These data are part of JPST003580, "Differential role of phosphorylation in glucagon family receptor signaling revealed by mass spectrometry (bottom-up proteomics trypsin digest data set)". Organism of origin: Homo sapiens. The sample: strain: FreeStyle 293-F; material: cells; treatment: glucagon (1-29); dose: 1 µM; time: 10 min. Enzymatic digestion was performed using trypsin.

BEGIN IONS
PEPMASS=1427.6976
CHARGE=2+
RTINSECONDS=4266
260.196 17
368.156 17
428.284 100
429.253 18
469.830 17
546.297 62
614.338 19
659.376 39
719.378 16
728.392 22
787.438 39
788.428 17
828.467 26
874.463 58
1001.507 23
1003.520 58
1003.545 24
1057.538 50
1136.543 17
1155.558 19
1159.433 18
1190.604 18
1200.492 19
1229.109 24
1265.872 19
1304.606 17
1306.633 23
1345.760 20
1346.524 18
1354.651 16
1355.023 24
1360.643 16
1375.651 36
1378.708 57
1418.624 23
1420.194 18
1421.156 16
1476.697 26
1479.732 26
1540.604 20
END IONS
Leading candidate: [Carbamidomethyl]-IVEFLQSFDEITAM[Oxidation]TGDGVNDAPALK, probability 40%
Precursor neutral mass: 2853.381 Da
Ion assignments: 260.196: y2, 428.284: y4, 546.297: b4, 659.376: b5, 728.392: y7, 787.438: b6, 874.463: b7, 1003.520: b8-H2O, 1136.543: b9, 1304.606: y13, 1375.651: y14, 1378.708: b11, 1476.697: y15, 1479.732: b12